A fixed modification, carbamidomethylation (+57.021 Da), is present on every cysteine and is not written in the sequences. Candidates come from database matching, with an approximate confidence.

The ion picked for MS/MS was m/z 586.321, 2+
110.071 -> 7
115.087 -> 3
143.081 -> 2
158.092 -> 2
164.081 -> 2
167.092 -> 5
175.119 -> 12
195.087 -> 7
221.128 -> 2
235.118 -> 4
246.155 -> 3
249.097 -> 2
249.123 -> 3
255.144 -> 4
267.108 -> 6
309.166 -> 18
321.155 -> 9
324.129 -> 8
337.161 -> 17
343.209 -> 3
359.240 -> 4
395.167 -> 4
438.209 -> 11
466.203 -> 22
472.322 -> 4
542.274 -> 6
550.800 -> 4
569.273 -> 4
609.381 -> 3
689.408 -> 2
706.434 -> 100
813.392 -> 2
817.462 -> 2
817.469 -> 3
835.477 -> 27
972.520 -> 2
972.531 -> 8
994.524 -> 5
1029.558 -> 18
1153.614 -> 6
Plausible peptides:
  AAGHEPHLLAR [near certain, 99%]
Modified residues: none
Molecular formula: C51H82N18O14
Intensity explained: 86%
Cleavages seen: 10 of 10
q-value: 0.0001
Residues the ladder does not order: none
Annotation: y1 175.119; y2 246.155; y3 359.240; y4 472.322; y5 609.381; y6 706.434; y7 835.477; y8 972.531; y9 1029.558; y10++ 550.800; b2 143.081; b4 337.161; b5 466.203; b8 813.392; y1-NH3 158.092; y6-NH3 689.408; y7-H2O 817.469; a2 115.087; a4 309.166; a5 438.209; internal GH-CO 167.092; internal GH 195.087; internal PH 235.118; internal HE-H2O 249.097; internal HE 267.108; internal GHE 324.129; internal AGHE 395.167; imm. H 110.071

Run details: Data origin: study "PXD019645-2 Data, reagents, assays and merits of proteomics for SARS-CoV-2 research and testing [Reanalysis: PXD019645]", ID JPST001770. For digestion, trypsin was used. What were the spectra measured on? Orbitrap Fusion Lumos.